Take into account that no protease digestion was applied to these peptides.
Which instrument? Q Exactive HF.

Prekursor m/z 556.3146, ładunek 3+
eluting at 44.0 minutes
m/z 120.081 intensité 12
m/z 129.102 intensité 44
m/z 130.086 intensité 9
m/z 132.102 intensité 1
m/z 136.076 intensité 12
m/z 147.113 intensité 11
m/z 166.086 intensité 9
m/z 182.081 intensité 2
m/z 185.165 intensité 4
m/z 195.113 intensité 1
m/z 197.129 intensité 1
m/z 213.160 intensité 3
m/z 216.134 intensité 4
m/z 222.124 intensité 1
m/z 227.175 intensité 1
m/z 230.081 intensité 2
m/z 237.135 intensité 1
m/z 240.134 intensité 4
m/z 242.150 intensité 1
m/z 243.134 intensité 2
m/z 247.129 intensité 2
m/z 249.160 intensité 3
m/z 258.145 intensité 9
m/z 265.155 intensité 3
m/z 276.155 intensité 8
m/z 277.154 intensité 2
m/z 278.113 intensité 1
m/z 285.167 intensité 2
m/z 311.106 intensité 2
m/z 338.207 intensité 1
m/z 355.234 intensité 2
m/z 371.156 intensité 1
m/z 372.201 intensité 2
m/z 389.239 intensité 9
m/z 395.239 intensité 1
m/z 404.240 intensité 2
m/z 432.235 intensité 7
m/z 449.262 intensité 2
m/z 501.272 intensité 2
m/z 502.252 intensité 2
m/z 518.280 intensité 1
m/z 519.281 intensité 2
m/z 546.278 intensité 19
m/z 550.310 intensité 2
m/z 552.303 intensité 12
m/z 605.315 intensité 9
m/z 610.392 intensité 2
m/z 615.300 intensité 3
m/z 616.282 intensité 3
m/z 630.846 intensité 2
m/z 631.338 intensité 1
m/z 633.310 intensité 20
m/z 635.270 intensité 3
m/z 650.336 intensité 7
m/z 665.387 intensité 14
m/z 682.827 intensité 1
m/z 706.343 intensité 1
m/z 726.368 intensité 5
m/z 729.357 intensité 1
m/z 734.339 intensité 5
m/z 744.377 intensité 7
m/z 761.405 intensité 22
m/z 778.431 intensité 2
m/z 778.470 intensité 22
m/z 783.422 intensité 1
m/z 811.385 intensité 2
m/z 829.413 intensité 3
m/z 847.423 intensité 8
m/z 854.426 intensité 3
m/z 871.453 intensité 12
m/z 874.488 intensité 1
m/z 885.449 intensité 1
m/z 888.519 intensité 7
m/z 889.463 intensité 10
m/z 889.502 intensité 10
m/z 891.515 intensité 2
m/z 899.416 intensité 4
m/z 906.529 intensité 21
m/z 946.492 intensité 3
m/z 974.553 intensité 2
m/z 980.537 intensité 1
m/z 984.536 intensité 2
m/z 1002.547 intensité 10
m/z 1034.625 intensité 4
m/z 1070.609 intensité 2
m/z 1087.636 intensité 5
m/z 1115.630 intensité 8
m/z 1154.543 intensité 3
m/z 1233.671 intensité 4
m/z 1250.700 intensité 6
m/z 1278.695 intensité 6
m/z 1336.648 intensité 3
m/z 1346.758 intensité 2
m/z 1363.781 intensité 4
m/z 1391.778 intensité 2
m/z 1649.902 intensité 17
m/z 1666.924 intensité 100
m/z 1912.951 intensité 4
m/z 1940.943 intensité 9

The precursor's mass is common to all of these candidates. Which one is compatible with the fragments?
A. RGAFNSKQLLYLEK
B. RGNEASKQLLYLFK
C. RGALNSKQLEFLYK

The answer is A, RGAFNSKQLLYLEK.

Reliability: confident
Peaks accounted for: 1666.924: p, 129.102: y1-H2O, 778.470: y6, 761.405: b7, 906.529: y7, 633.310: b6, 546.278: b5, 665.387: y5, 552.303: y4, 120.081: imm F, 136.076: imm Y, 871.453: b8-H2O, 147.113: y1, 889.463: b8, 889.502: y7-NH3, 1002.547: b9, 605.315: a6, 130.086: y1-NH3, 258.145: y2-H2O, 389.239: y3, 276.155: y2, 1115.630: b10, 888.519: y7-H2O, 744.377: b7-NH3, 432.235: b4, 1250.700: a11, 1278.695: b11, 1087.636: a10, 1363.781: a12, 216.134: SK internal, 1034.625: y8, 616.282: b6-NH3, 249.160: LY-CO internal, 615.300: b6-H2O, 277.154: LY internal, 1391.778: b12, 285.167: b3, 519.281: LYLE internal, 974.553: a9, 355.234: QLL internal, 372.201: b7-H2O++, 243.134: LE internal, 984.536: b9-H2O, 404.240: a4, 550.310: p-H2O+++, 630.846: b11-H2O++, 242.150: QL internal, 227.175: LL internal, 518.280: a5, 631.338: b11-NH3++